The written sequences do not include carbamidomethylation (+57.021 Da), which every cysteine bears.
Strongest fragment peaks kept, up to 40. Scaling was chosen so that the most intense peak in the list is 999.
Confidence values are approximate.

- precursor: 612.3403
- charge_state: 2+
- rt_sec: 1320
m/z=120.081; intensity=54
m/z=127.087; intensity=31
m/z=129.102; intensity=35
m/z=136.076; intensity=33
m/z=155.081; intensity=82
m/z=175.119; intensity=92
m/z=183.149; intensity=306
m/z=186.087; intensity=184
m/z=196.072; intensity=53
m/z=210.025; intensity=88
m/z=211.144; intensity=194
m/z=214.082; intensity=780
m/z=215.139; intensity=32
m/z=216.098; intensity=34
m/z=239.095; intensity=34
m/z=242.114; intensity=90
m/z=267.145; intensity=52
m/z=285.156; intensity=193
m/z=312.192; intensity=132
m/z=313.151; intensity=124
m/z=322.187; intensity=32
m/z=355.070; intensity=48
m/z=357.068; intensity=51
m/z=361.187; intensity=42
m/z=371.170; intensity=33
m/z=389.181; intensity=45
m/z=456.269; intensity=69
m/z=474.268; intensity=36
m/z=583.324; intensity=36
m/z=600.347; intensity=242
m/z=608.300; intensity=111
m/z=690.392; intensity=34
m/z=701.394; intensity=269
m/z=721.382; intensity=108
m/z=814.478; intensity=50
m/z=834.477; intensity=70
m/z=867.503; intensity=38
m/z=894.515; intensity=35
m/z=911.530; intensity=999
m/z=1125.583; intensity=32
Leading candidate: [Formyl]-NAVPITPTLNR (leaning, 80%)
Fragment matches:
m/z 175.119: y1
m/z 183.149: internal PI-CO
m/z 186.087: a2
m/z 196.072: b2-H2O
m/z 211.144: internal PI
m/z 214.082: b2
m/z 215.139: internal IT
m/z 285.156: a3
m/z 312.192: internal PIT
m/z 313.151: b3
m/z 456.269: y8++
m/z 583.324: y5-NH3
m/z 600.347: y5
m/z 701.394: y6
m/z 721.382: b7
m/z 814.478: y7
m/z 911.530: y8

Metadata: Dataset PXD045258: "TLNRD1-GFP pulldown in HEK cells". Species of origin: Homo sapiens. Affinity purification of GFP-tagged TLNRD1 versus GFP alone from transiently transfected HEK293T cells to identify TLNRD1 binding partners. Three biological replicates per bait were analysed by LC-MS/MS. Experimental condition: strain: HEK293T; material: cell lysate; genotype: transient expression of GFP; treatment: GFP bait (control); medium: DMEM with 10% fetal bovine serum; extract: GFP-Trap pulldown. Proteins were proteolysed with trypsin. Instrument and fragmentation method: Orbitrap Fusion Lumos, HCD.